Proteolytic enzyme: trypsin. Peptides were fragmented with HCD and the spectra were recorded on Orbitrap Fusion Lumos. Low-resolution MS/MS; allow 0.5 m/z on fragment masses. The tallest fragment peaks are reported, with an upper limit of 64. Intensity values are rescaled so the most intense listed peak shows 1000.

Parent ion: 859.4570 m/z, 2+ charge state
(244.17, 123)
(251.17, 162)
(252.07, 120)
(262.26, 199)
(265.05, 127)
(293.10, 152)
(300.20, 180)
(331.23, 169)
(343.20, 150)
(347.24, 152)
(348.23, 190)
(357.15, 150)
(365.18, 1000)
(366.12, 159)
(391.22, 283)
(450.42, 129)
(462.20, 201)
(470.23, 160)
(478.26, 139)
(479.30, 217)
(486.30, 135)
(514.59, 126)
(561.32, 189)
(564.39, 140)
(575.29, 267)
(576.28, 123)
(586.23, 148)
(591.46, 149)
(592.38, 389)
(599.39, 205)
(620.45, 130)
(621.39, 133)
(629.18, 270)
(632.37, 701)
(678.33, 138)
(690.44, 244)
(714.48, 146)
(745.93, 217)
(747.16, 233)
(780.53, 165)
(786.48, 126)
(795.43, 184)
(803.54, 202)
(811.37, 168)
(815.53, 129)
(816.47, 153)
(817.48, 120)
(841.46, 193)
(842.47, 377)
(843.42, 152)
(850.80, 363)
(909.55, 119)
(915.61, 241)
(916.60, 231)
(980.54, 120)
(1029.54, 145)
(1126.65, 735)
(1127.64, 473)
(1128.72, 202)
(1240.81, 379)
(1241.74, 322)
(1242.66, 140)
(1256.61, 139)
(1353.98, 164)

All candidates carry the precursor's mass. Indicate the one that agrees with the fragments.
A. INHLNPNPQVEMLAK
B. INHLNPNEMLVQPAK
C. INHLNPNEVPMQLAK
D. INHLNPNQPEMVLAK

The peptide is INHLNPNPQVEMLAK (A).

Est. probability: 99%
Peak identities:
y3: 331.23
b3-H2O: 347.24
b3-NH3: 348.23
b3: 365.18
b3+i: 366.12
a4: 450.42
y4: 462.20
b4: 478.26
b5-NH3: 575.29
b5-NH3+i: 576.28
y5: 591.46
b5: 592.38
y6: 690.44
y13^2: 745.93
b7-NH3 or b14^2: 786.48
b7: 803.54
precursor-H2O^2: 850.80
y8: 915.61
y9: 1029.54
y10: 1126.65
y11: 1240.81
y11+i: 1241.74
b11: 1256.61
y12: 1353.98